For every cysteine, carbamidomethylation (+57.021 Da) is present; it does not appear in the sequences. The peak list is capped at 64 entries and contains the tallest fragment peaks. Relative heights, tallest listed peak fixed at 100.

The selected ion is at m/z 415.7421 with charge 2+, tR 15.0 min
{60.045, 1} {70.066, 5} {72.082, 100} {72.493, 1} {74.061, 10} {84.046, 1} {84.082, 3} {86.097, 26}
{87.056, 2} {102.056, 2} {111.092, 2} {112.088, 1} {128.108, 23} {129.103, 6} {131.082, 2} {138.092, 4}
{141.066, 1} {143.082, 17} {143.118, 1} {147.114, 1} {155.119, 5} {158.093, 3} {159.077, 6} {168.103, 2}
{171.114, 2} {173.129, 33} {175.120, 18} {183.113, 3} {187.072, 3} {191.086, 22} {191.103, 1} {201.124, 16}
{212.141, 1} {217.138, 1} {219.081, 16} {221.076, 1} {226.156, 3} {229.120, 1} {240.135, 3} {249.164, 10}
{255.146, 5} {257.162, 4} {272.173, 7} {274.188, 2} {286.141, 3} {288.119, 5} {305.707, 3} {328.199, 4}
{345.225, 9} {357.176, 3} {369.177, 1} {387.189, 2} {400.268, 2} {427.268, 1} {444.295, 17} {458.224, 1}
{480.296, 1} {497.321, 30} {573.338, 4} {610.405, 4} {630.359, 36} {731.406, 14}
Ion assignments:
y1 175.120
y2 274.188
y3 345.225
y4 444.295
y5 573.338
y6 630.359
y7 731.406
b2 201.124
b4 387.189
y1-NH3 158.093
y2-NH3 257.162
y3-NH3 328.199
y4-NH3 427.268
b2-H2O 183.113
b3-H2O 240.135
b4-H2O 369.177
a2 173.129
internal-TG-CO 131.082
internal-TG-H2O 141.066
internal-VA-CO 143.118
internal-TG 159.077
internal-VA 171.114
internal-GE 187.072
internal-EV 229.120
internal-GEV 286.141
internal-TGE 288.119
internal-GEVA 357.176
imm. V 72.082
imm. T 74.061
imm. E-H2O 84.046
imm. E 102.056
imm. R-NH3 112.088
Ranking:
- VTGEVAVR, 0.99
Molecular formula: C35H63N11O12
Theoretical neutral mass: 829.4658 Da
Error: +4.7 ppm
Bond coverage: 7 of 7
Residues the ladder does not order: none

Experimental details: The study covers Candidatus Kuenenia stuttgartensis and Candidatus Brocadia sapporoensis. Conditions of this sample: material: enrichment culture biomass. Protein digestion was performed with trypsin. Instrument: Q Exactive; fragmentation: HCD.